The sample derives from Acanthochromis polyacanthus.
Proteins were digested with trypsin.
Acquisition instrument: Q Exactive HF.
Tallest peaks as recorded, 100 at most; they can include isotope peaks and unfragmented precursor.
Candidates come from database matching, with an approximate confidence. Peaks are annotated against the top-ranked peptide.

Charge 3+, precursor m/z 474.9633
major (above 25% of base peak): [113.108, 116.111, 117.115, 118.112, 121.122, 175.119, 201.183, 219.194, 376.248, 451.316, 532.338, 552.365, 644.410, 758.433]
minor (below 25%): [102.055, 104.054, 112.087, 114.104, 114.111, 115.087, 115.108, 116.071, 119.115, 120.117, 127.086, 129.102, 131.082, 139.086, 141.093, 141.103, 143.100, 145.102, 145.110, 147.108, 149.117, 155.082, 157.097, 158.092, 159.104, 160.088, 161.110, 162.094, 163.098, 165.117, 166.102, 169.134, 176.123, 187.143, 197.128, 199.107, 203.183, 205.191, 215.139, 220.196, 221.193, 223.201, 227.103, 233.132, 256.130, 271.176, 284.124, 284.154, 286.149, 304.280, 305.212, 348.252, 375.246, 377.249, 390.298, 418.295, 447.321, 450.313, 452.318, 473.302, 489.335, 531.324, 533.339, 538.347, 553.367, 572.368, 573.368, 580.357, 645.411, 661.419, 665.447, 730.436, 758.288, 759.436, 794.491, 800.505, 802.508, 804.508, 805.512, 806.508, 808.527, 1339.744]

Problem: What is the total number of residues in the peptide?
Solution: 8 amino acid residues.

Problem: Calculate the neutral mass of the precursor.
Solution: M = (m/z − 1.00728) × 3 = 1421.868 Da.

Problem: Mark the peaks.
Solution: 102.055: Imm-E | 113.108: tag reporter | 114.104: tag reporter | 114.111: tag reporter | 115.108: tag reporter | 116.111: tag reporter | 117.115: tag reporter | 118.112: tag reporter | 119.115: tag reporter | 120.117: tag reporter | 121.122: tag reporter | 284.124: GPE internal | 305.212: whole tag | 348.252: a1 | 376.248: b1 | 377.249: b1 isotope | 447.321: a2 | 451.316: y1 | 452.318: y1 isotope | 532.338: b3 | 533.339: b3 isotope | 552.365: y2 | 553.367: y2 isotope | 665.447: y3 | 730.436: a5 | 758.433: b5 | 759.436: b5 isotope | 794.491: y4

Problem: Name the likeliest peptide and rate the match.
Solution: [iTRAQ8plex]-AVGPEITK[iTRAQ8plex] (confident, 99%)